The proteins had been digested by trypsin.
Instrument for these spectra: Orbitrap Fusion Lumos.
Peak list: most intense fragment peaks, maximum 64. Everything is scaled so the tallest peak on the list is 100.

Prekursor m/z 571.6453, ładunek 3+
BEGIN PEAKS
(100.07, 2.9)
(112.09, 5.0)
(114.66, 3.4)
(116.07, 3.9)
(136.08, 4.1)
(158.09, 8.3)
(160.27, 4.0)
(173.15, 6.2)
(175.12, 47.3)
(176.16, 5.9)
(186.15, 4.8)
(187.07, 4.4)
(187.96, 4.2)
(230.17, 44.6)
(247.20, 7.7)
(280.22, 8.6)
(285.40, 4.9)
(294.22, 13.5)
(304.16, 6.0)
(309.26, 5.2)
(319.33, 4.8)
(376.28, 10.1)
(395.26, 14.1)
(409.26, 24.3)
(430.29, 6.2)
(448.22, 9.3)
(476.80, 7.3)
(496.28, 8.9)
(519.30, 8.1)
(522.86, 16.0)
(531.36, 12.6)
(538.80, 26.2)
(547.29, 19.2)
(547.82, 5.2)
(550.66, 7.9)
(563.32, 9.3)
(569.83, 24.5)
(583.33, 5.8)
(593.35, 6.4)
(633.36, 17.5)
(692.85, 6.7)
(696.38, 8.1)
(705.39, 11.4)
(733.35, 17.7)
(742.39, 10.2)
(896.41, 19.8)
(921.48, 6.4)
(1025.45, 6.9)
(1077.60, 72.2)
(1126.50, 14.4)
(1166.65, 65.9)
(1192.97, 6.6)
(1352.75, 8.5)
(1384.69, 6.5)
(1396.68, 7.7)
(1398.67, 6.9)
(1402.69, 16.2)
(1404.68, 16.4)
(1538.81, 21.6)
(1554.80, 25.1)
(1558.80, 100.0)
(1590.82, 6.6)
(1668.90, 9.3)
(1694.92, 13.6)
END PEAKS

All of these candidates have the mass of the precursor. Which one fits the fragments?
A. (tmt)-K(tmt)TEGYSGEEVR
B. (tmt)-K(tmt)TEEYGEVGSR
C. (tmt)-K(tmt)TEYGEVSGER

Answer: C, (tmt)-K(tmt)TEYGEVSGER.

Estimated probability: 0.99
Fragment matches:
b_6: 1166.65
y_1: 175.12
tag ion: 230.17
b_3 2+: 409.26
b_10: 1538.81
y_8: 896.41
y_5: 547.29
y_7: 733.35
b_7 2+: 633.36
y_10: 1126.50
b_1 2+: 294.22
b_9 2+: 705.39
y_4: 448.22
b_8: 1352.75
y_1-NH3: 158.09
b_9-H2O 2+: 696.38
b_5 2+: 519.30
y_9: 1025.45
y_2: 304.16
R-NH3 immonium: 112.09
Y immonium: 136.08